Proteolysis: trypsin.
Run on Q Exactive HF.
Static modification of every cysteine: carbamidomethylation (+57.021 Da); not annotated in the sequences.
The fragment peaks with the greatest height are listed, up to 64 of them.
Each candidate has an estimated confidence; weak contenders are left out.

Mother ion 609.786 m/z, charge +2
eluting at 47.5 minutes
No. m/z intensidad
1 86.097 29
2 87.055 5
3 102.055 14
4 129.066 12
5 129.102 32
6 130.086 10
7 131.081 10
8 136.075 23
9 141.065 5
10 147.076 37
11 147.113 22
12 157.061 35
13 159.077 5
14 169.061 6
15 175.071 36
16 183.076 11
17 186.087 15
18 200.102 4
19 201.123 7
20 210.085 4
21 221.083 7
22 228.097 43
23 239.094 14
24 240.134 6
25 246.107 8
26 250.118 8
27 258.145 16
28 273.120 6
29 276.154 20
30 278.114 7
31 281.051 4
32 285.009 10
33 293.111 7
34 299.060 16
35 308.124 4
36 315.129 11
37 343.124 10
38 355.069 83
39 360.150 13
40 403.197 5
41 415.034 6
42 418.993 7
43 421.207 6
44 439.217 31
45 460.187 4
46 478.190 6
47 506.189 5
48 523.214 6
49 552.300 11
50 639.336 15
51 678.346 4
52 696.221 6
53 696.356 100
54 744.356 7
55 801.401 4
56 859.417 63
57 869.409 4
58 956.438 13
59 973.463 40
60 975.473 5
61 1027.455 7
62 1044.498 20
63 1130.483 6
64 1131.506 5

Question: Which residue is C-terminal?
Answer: Lysine, K.

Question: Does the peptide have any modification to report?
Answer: No, none to report.

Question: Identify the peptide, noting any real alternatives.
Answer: SSANYGSLYEK
Assignment confidence: near certain, 99%

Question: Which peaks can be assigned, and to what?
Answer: y1 147.113; y2 276.154; y3 439.217; y4 552.300; y5 639.336; y6 696.356; y7 859.417; y8 973.463; y9 1044.498; b2 175.071; b3 246.107; b4 360.150; b5 523.214; y1-H2O 129.102; y1-NH3 130.086; y2-H2O 258.145; y3-H2O 421.207; y6-H2O 678.346; y8-NH3 956.438; b2-H2O 157.061; b3-H2O 228.097; b4-NH3 343.124; b5-NH3 506.189; a2 147.076; internal SA-CO 131.081; internal SA-H2O 141.065; internal SA 159.077; internal AN 186.087; internal SL 201.123; internal NY-CO 250.118; internal SAN 273.120; internal NY 278.114; internal YE 293.111; internal YGS 308.124; immonium L/I 86.097; immonium N 87.055; immonium E 102.055; immonium Y 136.075

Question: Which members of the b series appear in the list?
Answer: b2, b3, b4 and b5.